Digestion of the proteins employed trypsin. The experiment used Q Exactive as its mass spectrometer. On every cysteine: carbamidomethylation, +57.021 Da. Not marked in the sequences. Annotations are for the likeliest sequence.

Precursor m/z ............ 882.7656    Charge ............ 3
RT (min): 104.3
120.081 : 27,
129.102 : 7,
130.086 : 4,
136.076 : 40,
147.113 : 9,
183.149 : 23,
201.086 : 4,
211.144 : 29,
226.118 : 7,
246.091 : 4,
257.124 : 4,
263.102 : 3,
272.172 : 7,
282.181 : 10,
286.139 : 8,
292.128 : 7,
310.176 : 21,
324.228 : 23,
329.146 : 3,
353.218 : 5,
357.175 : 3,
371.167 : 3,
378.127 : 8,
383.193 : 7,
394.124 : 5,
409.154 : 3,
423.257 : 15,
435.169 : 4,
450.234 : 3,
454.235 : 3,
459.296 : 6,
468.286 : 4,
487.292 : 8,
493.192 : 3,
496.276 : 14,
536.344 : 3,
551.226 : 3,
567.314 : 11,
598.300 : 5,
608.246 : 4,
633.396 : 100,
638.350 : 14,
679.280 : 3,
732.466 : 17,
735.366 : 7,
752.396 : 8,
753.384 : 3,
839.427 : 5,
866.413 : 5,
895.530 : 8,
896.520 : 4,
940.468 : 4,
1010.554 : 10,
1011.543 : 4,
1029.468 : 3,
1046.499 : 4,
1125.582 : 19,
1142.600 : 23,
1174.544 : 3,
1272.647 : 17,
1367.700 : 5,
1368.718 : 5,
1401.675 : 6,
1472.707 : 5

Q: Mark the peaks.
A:
imm F 120.081
y1-H2O 129.102
y1-NH3 130.086
imm Y 136.076
y1 147.113
int(PI-CO) 183.149
int(AE) 201.086
int(PI) 211.144
int(NM) 246.091
int(AAN) 257.124
int(FD) 263.102
int(PIA) 282.181
b3 286.139
int(YQ) 292.128
y2 310.176
int(PLL) 324.228
int(QAE) 329.146
int(PIAA) 353.218
int(FDD) 378.127
b4 383.193
int(DDY) 394.124
int(NMY) 409.154
y3 423.257
int(PLLY) 487.292
int(DDYV) 493.192
b5 496.276
y4 536.344
b6 567.314
int(PIAANM) 598.300
y5 633.396
b7 638.350
y6 732.466
b8-NH3 735.366
b8 752.396
b9-NH3 866.413
y7 895.530
y8 1010.554
b10-NH3 1029.468
b10 1046.499
y9 1125.582
b11 1174.544
y10 1272.647

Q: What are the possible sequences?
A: LGDPIAANMYQAEFDDYVPLLYK
P(correct): 0.99

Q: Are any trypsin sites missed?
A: Zero missed sites.

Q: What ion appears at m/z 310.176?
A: The ion at m/z 310.176 is y2, corresponding to the last 2 residues (YK), charge 1+.

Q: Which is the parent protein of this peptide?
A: Protein D2 isoform X1 (408516, A0A7M7IWK8), residues 187 to 209.